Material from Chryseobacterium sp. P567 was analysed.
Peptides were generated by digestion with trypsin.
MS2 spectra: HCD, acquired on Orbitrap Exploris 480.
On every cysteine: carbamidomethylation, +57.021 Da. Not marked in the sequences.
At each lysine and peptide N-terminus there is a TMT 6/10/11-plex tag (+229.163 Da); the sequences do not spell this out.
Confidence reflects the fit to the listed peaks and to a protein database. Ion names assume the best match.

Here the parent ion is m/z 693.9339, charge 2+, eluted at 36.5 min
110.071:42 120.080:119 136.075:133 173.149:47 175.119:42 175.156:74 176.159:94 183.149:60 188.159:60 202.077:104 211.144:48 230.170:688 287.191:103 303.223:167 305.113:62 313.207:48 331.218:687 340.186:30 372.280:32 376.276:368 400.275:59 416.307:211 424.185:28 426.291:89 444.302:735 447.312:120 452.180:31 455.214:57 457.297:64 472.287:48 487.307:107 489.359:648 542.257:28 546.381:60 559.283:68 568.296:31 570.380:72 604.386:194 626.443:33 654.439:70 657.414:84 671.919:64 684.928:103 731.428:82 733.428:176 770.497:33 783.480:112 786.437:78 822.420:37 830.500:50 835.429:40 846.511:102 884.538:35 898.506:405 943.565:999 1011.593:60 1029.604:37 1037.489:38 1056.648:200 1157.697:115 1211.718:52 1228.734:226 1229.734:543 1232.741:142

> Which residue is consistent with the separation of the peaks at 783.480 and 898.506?
The gap amounts to 115.026; the matching residue is aspartate (D) at residue mass 115.027.

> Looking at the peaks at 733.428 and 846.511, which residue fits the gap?
They sit 113.083 apart, and that matches leucine or isoleucine (L/I) (residue mass 113.084).

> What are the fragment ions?
m/z 183.149: internal LP-CO
m/z 211.144: internal LP
m/z 230.170: whole tag
m/z 303.223: a1
m/z 331.218: b1
m/z 340.186: internal PLE
m/z 376.276: y1
m/z 416.307: a2
m/z 426.291: b2-H2O
m/z 444.302: b2
m/z 455.214: internal PLED
m/z 472.287: y6++
m/z 489.359: y2
m/z 568.296: internal PLEDL
m/z 604.386: y3
m/z 626.443: a4
m/z 654.439: b4
m/z 684.928: p-H2O++
m/z 733.428: y4
m/z 783.480: b5
m/z 846.511: y5
m/z 898.506: b6
m/z 943.565: y6
m/z 1011.593: b7
m/z 1056.648: y7

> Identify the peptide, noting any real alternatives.
1) TLPLEDLK: very high

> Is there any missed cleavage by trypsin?
Zero.

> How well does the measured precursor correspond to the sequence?
The computed m/z is 693.9341; the error is therefore -0.2 ppm.

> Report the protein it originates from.
PSP1 C-terminal domain-containing protein (EU348_18185, A0A411DRK4, Chryseobacterium indologenes), residues 333 to 340; the same sequence is also encoded elsewhere (other genes: 1).

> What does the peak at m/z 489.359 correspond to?
m/z 489.359 corresponds to y2, i.e. the last 2 residues (LK), charge 1+.